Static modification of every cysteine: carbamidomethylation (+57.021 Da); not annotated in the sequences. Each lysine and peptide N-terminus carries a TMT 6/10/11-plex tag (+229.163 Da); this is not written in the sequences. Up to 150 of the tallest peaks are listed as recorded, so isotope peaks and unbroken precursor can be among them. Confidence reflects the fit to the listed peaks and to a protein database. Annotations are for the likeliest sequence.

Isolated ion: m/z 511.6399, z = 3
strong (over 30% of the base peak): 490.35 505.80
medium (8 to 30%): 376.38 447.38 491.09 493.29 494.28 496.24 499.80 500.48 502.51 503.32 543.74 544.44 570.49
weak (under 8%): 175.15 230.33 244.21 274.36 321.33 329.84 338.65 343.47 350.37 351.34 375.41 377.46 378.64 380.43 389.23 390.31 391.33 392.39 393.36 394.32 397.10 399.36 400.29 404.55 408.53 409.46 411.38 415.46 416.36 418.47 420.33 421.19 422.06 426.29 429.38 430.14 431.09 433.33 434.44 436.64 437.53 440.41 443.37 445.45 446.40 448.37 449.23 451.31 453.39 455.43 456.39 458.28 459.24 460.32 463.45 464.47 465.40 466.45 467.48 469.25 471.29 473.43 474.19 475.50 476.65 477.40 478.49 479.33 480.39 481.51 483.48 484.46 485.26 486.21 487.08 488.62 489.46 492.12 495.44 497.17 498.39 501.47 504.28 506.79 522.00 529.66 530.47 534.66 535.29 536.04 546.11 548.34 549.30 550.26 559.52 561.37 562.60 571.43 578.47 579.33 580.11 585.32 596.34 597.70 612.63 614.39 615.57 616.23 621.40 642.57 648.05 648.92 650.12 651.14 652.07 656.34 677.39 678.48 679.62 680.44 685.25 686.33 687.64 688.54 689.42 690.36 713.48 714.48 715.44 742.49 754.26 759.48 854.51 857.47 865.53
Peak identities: y1 at 376.38, y1 13C at 377.46, y2 at 447.38, y2 13C at 448.37, b8++ at 493.29, y8++ at 496.24, prec-H2O+++ at 505.80, b9++ or b3 at 543.74, y3 at 548.34, y3 13C at 549.30, b10-H2O++ at 570.49, b4 at 614.39, b4 13C at 615.57, b6 at 742.49, b7 at 857.47
Proposed sequence: LVTAAGDQTAK
How sure: almost certain, 99%
Lower-ranked matches: nothing close
Modified residues: only the fixed ones | Formula: C61[13C]8H119N15[15N]2O21 | Mass error: +0.2 ppm | Explained intensity: 32% | Protein: Denticleless protein homolog (DTL, Q9NZJ0) | Organism: Homo sapiens | Stretches of unproven order: L1-T3, A5-G6

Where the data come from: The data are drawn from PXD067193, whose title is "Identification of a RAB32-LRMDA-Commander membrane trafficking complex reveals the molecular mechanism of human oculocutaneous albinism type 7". Sample species: Homo sapiens. Sample conditions: material: GFP-trap pulldown from cultured cells; treatment: GFP-trap pull-down; method: TMT 10plex, high-pH fractionated, SPS-MS3, Proteome Discoverer result file. The enzyme used for digestion was trypsin. The peptide ions were fragmented by CID. The fragment scans are low resolution (about ±0.5 m/z).